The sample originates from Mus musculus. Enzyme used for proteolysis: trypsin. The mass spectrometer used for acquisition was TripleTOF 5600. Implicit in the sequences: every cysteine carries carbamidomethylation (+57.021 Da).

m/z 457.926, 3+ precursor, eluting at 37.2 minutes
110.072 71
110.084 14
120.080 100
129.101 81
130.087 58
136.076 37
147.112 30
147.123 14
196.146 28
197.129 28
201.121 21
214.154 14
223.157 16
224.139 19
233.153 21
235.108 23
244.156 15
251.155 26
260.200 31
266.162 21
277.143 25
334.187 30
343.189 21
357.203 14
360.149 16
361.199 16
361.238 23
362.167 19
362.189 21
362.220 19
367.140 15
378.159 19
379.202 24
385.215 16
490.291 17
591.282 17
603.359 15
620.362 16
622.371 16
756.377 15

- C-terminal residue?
  That is lysine (K).

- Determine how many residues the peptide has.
  Residue count: 11.

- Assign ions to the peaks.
  147.112 y1; 260.200 y2; 361.238 y3; 490.291 y4; 379.202 b3; 129.101 y1-H2O; 130.087 y1-NH3; 224.139 b2-H2O; 361.199 b3-H2O; 362.189 b3-NH3; 603.359 b5-NH3; 214.154 a2; 266.162 int. HK; 110.072 immonium H; 120.080 immonium F

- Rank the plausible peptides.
  QLHKLDFETLK (confidence 0.99)

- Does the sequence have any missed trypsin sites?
  Yes: after K4 (1 in all).

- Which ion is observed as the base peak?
  Ion immonium F is the peak at m/z 120.080: the immonium ion of phenylalanine.